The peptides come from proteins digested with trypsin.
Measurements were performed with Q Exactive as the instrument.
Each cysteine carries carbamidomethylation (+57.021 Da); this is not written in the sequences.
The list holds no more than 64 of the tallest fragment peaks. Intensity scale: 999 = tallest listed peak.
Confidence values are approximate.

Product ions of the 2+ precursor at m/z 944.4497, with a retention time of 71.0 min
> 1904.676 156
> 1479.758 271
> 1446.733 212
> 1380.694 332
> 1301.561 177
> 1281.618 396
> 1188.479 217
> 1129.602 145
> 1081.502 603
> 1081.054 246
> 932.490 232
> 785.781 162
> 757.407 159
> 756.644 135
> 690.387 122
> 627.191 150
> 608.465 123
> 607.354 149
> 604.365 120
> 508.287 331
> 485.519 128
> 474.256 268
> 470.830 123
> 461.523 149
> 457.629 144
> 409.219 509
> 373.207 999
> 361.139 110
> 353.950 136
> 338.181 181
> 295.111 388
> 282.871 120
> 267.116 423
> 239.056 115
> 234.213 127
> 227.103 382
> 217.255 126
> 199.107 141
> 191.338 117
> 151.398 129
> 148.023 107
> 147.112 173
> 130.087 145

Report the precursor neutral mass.
Using (m/z − 1.00728) × 2, the mass is 1886.885 Da.

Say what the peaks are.
y(1)-NH3 (130.087), y(1) (147.112), a(2) (267.116), b(2) (295.111), y(3) (373.207), y(4) (474.256), y(10) (1129.602), b(10) (1188.479), b(11) (1301.561), y(13) (1446.733)

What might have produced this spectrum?
- MYFTSEKGDEILTPEK: 0.90

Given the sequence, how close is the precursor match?
The calculated m/z equals 944.4559; accordingly, the error equals -6.5 ppm.

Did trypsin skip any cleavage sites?
1; cleavage was missed after K7.

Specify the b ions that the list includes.
b2, b10 and b11.

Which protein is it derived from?
Ig-like domain-containing protein (A0A671USN8), residues 390 to 405.